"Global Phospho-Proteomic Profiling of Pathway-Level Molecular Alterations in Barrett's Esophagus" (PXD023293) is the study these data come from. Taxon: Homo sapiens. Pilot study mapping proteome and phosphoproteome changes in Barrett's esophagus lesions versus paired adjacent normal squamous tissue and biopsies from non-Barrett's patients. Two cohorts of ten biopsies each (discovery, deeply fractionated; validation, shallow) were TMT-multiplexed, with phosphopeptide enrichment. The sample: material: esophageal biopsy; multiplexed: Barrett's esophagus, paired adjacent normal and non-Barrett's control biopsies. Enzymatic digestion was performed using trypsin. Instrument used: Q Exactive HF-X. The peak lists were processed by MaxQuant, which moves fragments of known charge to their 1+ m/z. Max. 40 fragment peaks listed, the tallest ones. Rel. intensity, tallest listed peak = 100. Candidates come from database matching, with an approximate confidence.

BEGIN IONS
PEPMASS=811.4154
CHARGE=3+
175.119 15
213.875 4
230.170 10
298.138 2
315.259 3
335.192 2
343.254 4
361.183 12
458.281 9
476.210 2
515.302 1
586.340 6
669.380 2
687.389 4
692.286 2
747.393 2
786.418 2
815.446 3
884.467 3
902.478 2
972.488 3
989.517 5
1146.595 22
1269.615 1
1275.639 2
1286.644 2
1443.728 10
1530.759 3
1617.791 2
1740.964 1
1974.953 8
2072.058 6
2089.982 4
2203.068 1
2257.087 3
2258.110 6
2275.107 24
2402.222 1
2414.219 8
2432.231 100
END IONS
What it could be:
  [+229.1629]-IDGATQSSPAEPK[+229.1629]SEDADR | 0.99
Formula: C95[13C]8H168N26[15N]2O39; Matched intensity: 85%; Bonds covered: 14 of 18; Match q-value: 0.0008; From protein: Leucine-rich repeat flightless-interacting protein 1 (LRRFIP1, Q32MZ4); Protein positions: 707-725; Order not fixed by the main ion series: P9-A10, P12-K13, S14-E15, A17-D18
Interpreted peaks:
175.119  y1
230.170  intact tag
298.138  internal-PAE
315.259  a1
343.254  b1
361.183  y3
458.281  b2
476.210  y4
515.302  b3
586.340  b4
669.380  b5-H2O
687.389  b5
692.286  y6
786.418  internal-PK[+229.1629]SED
815.446  b6
884.467  b7-H2O
902.478  b7
972.488  b8-NH3
989.517  b8
1146.595  y8
1269.615  b11-NH3
1275.639  y9
1286.644  b11
1443.728  y11
1530.759  y12
1617.791  y13
1740.964  b13
1974.953  y17
2072.058  b16
2089.982  y18
2258.110  b18
2432.231  parent